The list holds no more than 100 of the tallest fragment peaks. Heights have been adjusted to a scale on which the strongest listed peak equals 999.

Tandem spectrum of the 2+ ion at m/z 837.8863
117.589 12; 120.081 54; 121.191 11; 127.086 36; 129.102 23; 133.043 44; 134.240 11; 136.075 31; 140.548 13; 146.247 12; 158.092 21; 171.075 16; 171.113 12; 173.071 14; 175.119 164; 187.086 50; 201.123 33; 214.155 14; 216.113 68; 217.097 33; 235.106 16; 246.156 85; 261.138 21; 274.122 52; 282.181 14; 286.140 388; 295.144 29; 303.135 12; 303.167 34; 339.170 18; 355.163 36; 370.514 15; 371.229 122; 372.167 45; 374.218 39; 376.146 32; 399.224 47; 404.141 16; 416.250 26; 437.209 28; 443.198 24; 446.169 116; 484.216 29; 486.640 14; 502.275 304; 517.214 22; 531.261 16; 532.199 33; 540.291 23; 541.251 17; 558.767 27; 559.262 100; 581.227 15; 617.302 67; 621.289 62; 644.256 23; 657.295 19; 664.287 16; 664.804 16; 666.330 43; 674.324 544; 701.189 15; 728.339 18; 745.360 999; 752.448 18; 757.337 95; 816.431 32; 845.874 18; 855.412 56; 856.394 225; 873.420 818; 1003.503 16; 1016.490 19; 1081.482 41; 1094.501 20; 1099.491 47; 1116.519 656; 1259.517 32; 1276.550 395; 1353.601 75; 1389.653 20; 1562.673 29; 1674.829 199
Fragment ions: none
ID: unknown
Precursor neutral mass: 1673.758 Da

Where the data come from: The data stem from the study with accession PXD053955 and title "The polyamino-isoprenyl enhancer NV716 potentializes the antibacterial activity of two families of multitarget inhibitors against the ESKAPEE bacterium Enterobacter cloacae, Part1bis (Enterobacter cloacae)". The origin of the sample is Enterobacter cloacae. Recorded for this sample: strain: ATCC 23355; material: cell lysate; extract: streptavidin enrichment of click-labelled proteins. Digestion protease: trypsin. Analysis was carried out on Q Exactive Plus. Fragment m/z values are singly charged equivalents where a charge could be assigned, and as recorded otherwise.